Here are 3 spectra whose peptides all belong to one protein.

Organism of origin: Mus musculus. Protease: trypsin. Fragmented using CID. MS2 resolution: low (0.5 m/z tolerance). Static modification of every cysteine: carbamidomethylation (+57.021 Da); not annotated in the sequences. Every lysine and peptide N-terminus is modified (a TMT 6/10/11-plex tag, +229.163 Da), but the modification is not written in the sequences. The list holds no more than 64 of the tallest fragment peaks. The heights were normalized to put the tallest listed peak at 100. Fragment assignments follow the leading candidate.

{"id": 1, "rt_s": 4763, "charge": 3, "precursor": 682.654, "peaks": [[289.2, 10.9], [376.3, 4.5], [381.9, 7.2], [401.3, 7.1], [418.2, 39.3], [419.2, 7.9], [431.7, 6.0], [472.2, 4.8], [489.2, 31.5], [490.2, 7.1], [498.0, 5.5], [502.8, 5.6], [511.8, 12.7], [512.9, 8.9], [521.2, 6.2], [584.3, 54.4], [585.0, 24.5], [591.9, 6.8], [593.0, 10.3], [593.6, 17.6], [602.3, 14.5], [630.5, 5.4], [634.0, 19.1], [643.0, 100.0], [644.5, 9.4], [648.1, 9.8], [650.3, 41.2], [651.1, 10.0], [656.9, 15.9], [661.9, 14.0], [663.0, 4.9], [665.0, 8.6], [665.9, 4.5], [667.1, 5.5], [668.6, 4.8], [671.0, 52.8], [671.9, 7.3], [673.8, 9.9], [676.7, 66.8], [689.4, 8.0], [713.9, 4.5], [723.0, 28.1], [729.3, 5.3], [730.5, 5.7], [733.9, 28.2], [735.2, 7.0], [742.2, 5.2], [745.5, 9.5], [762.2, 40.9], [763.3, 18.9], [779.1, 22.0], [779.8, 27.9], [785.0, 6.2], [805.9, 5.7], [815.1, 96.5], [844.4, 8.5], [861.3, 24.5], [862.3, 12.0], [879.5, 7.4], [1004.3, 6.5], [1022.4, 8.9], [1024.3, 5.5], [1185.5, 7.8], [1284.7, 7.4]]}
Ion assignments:
289.2 y2
418.2 y3
489.2 y4
602.3 y5
762.2 y6
381.9 y6++
861.3 y7
1024.3 y8
591.9 y10++
1022.4 b8
511.8 b8++
1185.5 b9
593.6 b9++
1284.7 b10
643.0 b10++
723.0 b11++
779.8 b12++
815.1 b13++
879.5 b14++
472.2 y4-NH3
844.4 y7-NH3
502.8 b8-H2O++
634.0 b10-H2O++
805.9 b13-H2O++
584.3 b9-H2O++ or y5-H2O
676.7 prec-H2O+++
419.2 y3 isotope
490.2 y4 isotope
763.3 y6 isotope
862.3 y7 isotope
Possible sequences:
1. AMSTDEGTYVCIAENR | very strong

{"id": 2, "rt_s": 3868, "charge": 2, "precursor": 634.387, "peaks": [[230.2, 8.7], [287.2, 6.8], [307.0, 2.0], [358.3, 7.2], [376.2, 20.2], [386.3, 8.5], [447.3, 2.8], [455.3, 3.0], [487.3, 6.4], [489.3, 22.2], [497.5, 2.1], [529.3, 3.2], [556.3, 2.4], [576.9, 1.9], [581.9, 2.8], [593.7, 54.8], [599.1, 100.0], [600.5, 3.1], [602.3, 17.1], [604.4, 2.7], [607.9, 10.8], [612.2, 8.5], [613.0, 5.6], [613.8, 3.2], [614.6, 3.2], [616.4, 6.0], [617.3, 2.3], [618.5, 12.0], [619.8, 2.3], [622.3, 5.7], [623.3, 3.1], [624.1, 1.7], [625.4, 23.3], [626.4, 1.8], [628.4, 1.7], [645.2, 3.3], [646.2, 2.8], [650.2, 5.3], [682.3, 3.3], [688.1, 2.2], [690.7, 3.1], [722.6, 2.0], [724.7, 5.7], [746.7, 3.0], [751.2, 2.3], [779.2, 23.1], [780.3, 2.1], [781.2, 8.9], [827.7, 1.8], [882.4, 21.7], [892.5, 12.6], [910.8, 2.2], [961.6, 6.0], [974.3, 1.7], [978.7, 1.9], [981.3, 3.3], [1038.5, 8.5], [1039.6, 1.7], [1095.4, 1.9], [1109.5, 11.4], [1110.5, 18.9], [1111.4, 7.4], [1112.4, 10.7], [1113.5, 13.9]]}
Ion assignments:
376.2 y1
489.3 y2
618.5 y3
781.2 y4
882.4 y5
287.2 b1
386.3 b2
487.3 b3
650.2 b4
779.2 b5
892.5 b6
600.5 y3-H2O
622.3 a4
625.4 prec-H2O++
780.3 b5 isotope
Possible sequences:
1. GVTYEIK | very strong

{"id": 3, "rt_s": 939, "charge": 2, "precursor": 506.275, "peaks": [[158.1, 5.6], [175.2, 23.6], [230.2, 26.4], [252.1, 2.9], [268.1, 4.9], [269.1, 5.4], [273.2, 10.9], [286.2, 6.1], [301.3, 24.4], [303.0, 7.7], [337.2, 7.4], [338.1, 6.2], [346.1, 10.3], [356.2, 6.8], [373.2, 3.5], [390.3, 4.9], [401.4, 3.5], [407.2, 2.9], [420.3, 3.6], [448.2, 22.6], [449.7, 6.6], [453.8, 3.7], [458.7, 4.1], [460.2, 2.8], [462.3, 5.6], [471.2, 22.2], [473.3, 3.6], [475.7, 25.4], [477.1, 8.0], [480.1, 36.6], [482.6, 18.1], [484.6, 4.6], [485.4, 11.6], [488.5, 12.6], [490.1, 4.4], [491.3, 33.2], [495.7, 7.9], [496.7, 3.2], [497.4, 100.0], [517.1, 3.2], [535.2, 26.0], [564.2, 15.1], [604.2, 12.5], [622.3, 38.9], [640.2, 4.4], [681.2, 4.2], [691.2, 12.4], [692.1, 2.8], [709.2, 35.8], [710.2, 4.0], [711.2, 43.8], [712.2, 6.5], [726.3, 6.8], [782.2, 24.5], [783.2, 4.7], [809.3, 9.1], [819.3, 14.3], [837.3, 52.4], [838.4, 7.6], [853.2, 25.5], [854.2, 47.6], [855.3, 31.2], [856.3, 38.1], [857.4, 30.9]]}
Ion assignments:
175.2 y1
303.0 y2
390.3 y3
477.1 y4
564.2 y5
711.2 y6
356.2 y6++
301.3 b1
448.2 b2
535.2 b3
622.3 b4
709.2 b5
837.3 b6
158.1 y1-NH3
373.2 y3-NH3
460.2 y4-NH3
230.2 y4-H2O++
517.1 b3-H2O
604.2 b4-H2O
691.2 b5-H2O
819.3 b6-H2O
273.2 a1
420.3 a2
497.4 prec-H2O++
692.1 b5-H2O isotope
710.2 b5 isotope
712.2 y6 isotope
838.4 b6 isotope
Possible sequences:
1. AFSSSQR | very strong

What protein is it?
Roundabout homolog 2 (Robo2, Q7TPD3).

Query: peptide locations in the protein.
AMSTDEGTYVCIAENR (283-298), GVTYEIK (709-715), AFSSSQR (1259-1265).

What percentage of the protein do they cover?
2% coverage, from 30 of 1470 residues.